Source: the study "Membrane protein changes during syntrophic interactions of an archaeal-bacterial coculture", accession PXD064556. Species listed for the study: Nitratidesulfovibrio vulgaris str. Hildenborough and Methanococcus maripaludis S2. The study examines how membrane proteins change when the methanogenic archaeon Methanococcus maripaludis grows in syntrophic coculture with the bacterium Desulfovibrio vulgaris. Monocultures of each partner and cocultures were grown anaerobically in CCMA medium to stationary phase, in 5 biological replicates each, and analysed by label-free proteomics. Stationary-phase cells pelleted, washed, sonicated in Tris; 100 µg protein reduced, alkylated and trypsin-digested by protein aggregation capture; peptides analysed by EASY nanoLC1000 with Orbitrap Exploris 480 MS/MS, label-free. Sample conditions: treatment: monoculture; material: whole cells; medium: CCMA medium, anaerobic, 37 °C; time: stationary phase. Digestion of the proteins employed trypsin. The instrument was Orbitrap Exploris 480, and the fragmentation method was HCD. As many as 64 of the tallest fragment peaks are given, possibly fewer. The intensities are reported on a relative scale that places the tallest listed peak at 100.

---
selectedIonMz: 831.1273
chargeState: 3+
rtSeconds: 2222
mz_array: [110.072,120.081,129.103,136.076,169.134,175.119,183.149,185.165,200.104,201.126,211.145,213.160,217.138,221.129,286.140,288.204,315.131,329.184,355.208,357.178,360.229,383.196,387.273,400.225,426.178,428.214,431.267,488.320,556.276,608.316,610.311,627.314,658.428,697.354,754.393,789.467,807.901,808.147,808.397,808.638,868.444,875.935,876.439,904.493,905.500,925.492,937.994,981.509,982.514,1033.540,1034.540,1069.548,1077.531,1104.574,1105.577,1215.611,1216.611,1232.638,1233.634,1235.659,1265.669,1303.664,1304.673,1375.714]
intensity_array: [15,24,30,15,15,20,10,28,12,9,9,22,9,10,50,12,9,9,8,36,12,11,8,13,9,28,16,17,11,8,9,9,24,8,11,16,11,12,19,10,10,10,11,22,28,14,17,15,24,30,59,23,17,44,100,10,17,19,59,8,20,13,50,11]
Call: LVFAVSPIVGENPVSGPAGTLMHAK
Match confidence: 0.90
Modifications: none
Chemical formula: C113H183N29O32S
Monoisotopic mass: 2490.3305 Da
Backbone bonds with an ion: 10 of 24
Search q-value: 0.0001
Source protein: 2-phospho-L-lactate transferase (cofD, Q6M067)
Protein positions: 221-245
Protein's organism: Methanococcus maripaludis
Residues the ladder does not order: L1-V2, P7-N12, P13-V14, P17-M22, H23-K25
Assigned peaks: 110.072: H immonium | 120.081: F immonium | 129.103: y1-H2O | 185.165: a2 | 201.126: y2-NH3 | 213.160: b2 | 355.208: y3 | 360.229: b3 | 431.267: b4 | 925.492: y9 | 937.994: y19++ | 981.509: y20++ | 982.514: y10 | 1069.548: y11 | 1265.669: y13
Probable second peptide in the scan: GDLAAQAEDMGLTVIR (2+), giving 175.119: y1 | 286.140: b3 | 288.204: y2 | 357.178: b4 | 387.273: y3 | 428.214: b5 | 488.320: y4 | 556.276: b6 | 627.314: b7 | 658.428: y6 | 789.467: y7 | 904.493: y8 | 1033.540: y9 | 1104.574: y10 | 1232.638: y11 | 1303.664: y12